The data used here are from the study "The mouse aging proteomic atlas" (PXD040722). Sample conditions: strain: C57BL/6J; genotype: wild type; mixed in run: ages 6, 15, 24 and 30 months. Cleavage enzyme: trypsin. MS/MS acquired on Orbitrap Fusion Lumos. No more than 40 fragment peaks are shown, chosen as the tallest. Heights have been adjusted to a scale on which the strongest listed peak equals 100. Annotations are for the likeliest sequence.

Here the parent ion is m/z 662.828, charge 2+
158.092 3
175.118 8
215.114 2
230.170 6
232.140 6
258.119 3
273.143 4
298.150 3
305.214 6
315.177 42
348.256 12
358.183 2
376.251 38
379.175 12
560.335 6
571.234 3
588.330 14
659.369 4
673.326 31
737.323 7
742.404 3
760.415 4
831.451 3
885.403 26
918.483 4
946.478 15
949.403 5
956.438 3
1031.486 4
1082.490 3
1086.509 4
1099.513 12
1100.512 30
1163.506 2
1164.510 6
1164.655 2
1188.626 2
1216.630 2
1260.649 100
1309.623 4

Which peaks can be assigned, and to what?
175.12 (y1 +R) | 232.14 (y2 +G) | 379.18 (y3 +M[Oxidation]) | 737.32 (y7) | 949.40 (y9 +PD) | 376.25 (b1 +[TMTpro]-A) | 588.33 (b3 +PD) | 659.37 (b4 +A) | 760.42 (b5 +T) | 831.45 (b6 +A) | 946.48 (b7 +D) | 158.09 (y1-NH3) | 215.11 (y2-NH3) | 315.18 (y3-CH4SO) | 673.33 (y7-CH4SO) | 885.40 (y9-CH4SO) | 742.40 (b5-H2O) | 348.26 (a1) | 560.34 (a3) | 918.48 (a7) | 571.23 (PDATAD internal) | 305.21 (intact tag)

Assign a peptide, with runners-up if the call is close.
[TMTpro]-APDATADM[Oxidation]GR 99%

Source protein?
Alpha-mannosidase 2C1 (Man2c1, Q91W89), residues 891 to 900.